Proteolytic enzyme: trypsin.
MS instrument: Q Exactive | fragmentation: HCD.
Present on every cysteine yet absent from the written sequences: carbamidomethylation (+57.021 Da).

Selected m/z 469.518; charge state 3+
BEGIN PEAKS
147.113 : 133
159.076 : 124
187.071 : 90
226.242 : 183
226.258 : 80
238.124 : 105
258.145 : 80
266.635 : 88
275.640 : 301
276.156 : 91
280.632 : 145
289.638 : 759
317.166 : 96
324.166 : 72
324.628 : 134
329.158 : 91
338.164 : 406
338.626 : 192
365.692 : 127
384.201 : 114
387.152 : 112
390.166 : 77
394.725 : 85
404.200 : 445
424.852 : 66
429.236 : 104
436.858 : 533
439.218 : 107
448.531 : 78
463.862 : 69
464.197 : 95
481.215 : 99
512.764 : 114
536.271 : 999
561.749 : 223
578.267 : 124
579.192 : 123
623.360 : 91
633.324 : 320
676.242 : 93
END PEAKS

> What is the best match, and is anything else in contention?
{"GES[Phospho]RS[Phospho]PPPYEK": "near certain"}

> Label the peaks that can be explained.
147.11 [y1], 159.08 [a2], 187.07 [b2], 258.15 [y2-H2O], 276.16 [y2], 317.17 [y5(2+)], 338.63 [b6-H3PO4(2+)], 365.69 [y6(2+)], 387.15 [b7-H3PO4(2+)], 390.17 [internal PYE], 436.86 [p-H3PO4(3+)], 439.22 [y3], 536.27 [y4], 561.75 [y9-H3PO4(2+)], 579.19 [b5-H3PO4], 633.32 [y5], 676.24 [b6-H3PO4]